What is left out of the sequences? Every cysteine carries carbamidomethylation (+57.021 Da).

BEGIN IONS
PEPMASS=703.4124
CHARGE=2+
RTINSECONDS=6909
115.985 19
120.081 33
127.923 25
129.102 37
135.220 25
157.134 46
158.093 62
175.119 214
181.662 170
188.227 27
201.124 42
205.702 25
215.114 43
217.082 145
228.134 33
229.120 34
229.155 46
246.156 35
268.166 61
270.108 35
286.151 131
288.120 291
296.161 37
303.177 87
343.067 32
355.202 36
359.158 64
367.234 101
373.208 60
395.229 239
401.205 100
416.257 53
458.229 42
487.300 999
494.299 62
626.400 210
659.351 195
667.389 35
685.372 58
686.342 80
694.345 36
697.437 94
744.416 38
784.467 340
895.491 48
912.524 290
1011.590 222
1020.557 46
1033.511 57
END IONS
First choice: [-17.0265]-QLAVVQSAPLIQR [99%]
Mods: cyclisation to pyroglutamate on the N-terminus
Molecular formula: C63H108N18O18
Mass error: +1.0 ppm
Intensity explained: 44%
Bonds covered: 9 of 12
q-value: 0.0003
Organism: Mycobacterium tuberculosis
Stretches of unproven order: Q1-A3, P9-L10
Assignments: 784.467: y7, 912.524: y8, 395.229: b4, 1011.590: y9, 175.119: y1, 626.400: y5, 286.151: y2-NH3, 367.234: a4, 697.437: y6, 303.177: y2, 158.093: y1-NH3, 494.299: b5, 268.166: a3, 416.257: y3, 895.491: y8-NH3, 296.161: b3, 228.134: int VQ

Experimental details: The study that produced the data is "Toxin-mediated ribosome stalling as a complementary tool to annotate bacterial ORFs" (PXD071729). Biological source: Mycobacterium tuberculosis H37Rv. Cultures induced with anhydrotetracycline 36 h, labelled with azidohomoalanine 12 h; newly synthesized proteins captured on alkyne click-chemistry resin, on-column trypsin digestion; label-free LC-MS/MS on Orbitrap Eclipse. Protease: trypsin. Acquisition was done on Orbitrap Eclipse.